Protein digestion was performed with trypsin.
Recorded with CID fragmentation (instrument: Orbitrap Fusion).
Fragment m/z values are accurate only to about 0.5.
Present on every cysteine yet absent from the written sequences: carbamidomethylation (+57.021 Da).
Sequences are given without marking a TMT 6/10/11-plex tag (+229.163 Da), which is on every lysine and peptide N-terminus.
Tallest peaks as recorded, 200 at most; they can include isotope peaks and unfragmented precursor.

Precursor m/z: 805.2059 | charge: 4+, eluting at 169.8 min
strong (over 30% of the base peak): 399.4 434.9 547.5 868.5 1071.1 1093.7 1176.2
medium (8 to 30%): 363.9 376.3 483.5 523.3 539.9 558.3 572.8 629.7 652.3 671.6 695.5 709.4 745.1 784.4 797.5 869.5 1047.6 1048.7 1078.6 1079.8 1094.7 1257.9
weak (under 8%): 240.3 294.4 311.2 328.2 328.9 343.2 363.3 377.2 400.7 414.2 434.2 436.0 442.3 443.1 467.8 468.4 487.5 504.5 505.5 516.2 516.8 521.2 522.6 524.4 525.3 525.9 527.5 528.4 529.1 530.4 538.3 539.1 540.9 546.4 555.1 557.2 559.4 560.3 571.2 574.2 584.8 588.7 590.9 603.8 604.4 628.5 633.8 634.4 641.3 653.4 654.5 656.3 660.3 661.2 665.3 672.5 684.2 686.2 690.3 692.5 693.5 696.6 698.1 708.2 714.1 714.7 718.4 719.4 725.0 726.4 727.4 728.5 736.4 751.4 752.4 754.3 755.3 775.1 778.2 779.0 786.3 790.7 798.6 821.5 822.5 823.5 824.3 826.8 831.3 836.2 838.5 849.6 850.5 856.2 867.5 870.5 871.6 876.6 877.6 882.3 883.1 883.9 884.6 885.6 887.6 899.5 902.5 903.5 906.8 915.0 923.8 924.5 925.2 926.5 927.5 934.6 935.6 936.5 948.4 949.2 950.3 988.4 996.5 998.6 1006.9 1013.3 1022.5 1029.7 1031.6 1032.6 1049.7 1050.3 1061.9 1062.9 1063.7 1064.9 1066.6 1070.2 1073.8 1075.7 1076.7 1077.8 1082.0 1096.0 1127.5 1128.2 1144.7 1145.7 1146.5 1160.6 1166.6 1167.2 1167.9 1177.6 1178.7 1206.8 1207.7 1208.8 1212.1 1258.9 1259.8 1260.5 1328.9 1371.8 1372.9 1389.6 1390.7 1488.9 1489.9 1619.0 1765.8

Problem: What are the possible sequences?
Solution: DAAAPAAAPLPPVPTTVELLPNMVEFK
ID confidence: 99%

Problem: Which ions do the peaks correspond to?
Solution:
  868.5 b8
  434.9 b8++
  1093.7 y7
  547.5 y7++
  399.4 b7++
  539.9 b10++
  1078.6 b10
  483.5 b9++
  558.3 b4
  1094.7 y7 isotope
  1079.8 b10 isotope
  709.4 b6-NH3
  869.5 b8 isotope
  652.3 y3
  363.9 b6++
  523.3 y2
  376.3 y1
  797.5 b7
  751.4 y4
  726.4 b6
  653.4 y3 isotope
  559.4 b4 isotope
  1371.8 b13
  725.0 y10++
  1206.8 y8
  634.4 y3-H2O
  950.3 b18++
  752.4 y4 isotope
  727.4 b6 isotope
  1207.7 y8 isotope
  1372.9 b13 isotope
  798.6 b7 isotope
  377.2 y1 isotope

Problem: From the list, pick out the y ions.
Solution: y1, y2, y3, y4, y7, y8 and y10.

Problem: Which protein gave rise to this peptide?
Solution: Glycine--tRNA ligase 1 (PAPYR_6672, A0ABQ8UJW9), residues 270 to 296.

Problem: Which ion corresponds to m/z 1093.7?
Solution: At m/z 1093.7: y7, corresponding to the last 7 residues (PNMVEFK), charge 1+.

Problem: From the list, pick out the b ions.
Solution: b4, b6, b7, b8, b9, b10, b13 and b18.